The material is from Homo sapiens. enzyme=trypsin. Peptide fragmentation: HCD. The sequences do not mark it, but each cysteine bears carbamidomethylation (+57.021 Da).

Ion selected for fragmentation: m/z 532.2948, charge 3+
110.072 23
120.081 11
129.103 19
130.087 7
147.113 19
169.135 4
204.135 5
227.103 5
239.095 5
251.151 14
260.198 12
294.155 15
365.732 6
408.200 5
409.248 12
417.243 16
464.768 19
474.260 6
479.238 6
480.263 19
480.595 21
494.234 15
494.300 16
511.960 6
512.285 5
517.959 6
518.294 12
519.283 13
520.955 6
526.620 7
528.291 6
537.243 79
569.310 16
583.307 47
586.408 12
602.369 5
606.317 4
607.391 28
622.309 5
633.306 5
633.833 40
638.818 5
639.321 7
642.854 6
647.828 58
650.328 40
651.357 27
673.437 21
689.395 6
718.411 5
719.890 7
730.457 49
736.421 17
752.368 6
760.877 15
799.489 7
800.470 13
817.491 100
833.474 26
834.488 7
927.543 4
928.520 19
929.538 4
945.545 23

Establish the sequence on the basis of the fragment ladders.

The precursor m/z of 532.2948 at charge 3+ translates to a neutral mass of 1593.863 Da.

In the y series, reading runs from the C-terminus and begins at water plus a proton (19.018):
y1 147.113: +128.095 = K
y2 204.135: +57.022 = G
y 586.408: +382.273 = a gap (residues unknown)
y 673.437: +87.029 = S
y 730.457: +57.020 = G
y 817.491: +87.034 = S
y 945.545: +128.054 = Q
From the final y ion to the full peptide (MH+): 649.32 = a gap (residues unknown)

From the N-terminus, the b series, with one proton (1.007) as its origin:
b2 294.155: +293.148 = a gap consistent with H + R
b3 408.200: +114.045 = N
b4 537.243: +129.043 = E
b5 650.328: +113.085 = L/I

Putting the steps together: (293.148 Da)NELQSGS(382.273 Da)GK. This is not a full sequence. L stands for leucine or isoleucine, which have the same mass.

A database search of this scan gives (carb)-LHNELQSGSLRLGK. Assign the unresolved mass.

- (carb)-LH: calculated 293.149, observed 293.148
- LRL: calculated 382.269, observed 382.273
The peptide's calculated mass is 1593.859 Da.

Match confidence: 0.99
Assignments: 110.072 [imm. H], 129.103 [a1], 130.087 [y1-NH3], 147.113 [y1], 204.135 [y2], 294.155 [b2], 365.732 [y7^2+], 408.200 [b3], 409.248 [y8^2+], 464.768 [y9-NH3^2+], 480.263 [y13^3+], 480.595 [y13^3+ iso1], 494.234 [HNEL internal], 526.620 [precursor-NH3^3+], 537.243 [b4], 586.408 [y5], 633.306 [b5-NH3], 642.854 [y12-NH3^2+], 650.328 [b5], 651.357 [y12^2+], 673.437 [y6], 719.890 [y13^2+], 730.457 [y7], 799.489 [y8-H2O], 800.470 [y8-NH3], 817.491 [y8], 927.543 [y9-H2O], 928.520 [y9-NH3], 945.545 [y9]